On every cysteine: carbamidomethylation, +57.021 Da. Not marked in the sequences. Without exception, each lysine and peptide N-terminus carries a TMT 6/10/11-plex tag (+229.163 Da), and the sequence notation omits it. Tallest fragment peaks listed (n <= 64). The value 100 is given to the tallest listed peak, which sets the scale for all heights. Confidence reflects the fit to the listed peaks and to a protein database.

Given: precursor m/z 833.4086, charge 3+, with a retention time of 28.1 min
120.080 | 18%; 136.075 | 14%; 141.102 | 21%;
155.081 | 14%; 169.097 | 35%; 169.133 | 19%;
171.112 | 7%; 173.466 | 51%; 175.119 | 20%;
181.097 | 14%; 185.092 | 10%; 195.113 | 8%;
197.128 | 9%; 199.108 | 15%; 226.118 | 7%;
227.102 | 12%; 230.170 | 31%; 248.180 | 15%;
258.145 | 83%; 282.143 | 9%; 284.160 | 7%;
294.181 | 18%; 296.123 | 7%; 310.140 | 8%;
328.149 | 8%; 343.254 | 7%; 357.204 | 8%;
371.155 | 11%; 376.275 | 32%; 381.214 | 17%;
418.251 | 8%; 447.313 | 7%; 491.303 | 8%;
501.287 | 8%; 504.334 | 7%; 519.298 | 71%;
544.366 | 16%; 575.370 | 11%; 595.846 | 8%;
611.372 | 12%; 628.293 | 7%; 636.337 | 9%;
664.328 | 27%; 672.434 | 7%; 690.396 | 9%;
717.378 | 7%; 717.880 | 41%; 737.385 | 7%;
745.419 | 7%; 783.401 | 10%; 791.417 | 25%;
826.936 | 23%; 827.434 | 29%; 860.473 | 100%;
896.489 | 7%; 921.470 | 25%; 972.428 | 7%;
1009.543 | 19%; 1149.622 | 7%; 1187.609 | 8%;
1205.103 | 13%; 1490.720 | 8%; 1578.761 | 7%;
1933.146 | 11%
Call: STTPPFPTESTDSPPVSGPEPAA, 90%
Modified residues: only the fixed ones; Elemental formula: C107[13C]4H169N24[15N]O40; Theoretical neutral mass: 2497.2063 Da; Precursor error: -0.9 ppm; Bond coverage: 8 of 22; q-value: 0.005; Protein: Mitochondrial respiratory chain complexes assembly protein rca1-like protein (CTHT_0029080, G0S820); Residues: 916-938; Measured neutral mass: 2497.204 Da; Termini: one end was not made by the enzyme
Labelled peaks:
immonium F 120.080
whole tag 230.170
y3 258.145
internal-SPP 282.143
internal-PVS 284.160
internal-PPV 294.181
internal-PTE-18 310.140
internal-PTE 328.149
internal-SGPE 371.155
internal-SPPV 381.214
b2 418.251
a3 491.303
b3-18 501.287
b3 519.298
y7 628.293
b6 860.473
y10 921.470
b9 1187.609
b12 1490.720

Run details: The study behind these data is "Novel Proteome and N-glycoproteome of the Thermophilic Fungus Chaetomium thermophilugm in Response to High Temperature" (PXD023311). The sample under study is from Thermochaetoides thermophila. Experimental condition: strain: CGMCC 3.17990; material: mycelium; medium: CCM medium; time: 3 days growth; temperature: 30, 50 and 55 °C mixed in one TMT set; fraction: 2. Peptides were generated by digestion with trypsin. Setup: Q Exactive Plus, HCD.